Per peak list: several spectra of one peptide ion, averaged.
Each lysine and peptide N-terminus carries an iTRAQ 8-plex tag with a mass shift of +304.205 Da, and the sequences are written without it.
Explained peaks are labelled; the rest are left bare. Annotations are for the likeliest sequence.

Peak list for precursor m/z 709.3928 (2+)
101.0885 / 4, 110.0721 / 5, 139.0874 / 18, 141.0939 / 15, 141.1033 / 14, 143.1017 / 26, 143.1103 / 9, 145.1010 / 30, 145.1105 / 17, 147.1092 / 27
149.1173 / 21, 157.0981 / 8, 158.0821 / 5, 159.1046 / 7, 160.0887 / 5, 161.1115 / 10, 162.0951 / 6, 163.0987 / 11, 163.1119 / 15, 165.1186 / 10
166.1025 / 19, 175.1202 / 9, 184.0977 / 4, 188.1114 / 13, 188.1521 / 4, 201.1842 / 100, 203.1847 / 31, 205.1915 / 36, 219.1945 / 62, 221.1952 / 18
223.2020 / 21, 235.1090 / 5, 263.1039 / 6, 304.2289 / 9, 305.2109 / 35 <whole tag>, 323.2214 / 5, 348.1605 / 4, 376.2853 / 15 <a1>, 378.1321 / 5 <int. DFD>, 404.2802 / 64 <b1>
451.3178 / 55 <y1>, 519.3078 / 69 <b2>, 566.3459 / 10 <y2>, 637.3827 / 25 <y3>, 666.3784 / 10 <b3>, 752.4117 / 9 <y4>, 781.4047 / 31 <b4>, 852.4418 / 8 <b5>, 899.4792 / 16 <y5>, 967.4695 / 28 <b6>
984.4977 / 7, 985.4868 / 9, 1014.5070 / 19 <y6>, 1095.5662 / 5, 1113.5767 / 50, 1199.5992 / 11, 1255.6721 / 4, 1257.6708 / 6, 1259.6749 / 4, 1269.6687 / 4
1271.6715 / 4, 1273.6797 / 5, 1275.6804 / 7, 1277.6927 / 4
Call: VDFDADK
Estimated probability: 99%
Modified residues: only the fixed ones; Monoisotopic mass: 1416.7710 Da; Species: Escherichia coli; Stretches of unproven order: none

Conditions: Material from Escherichia coli was analysed. Fragmented using HCD.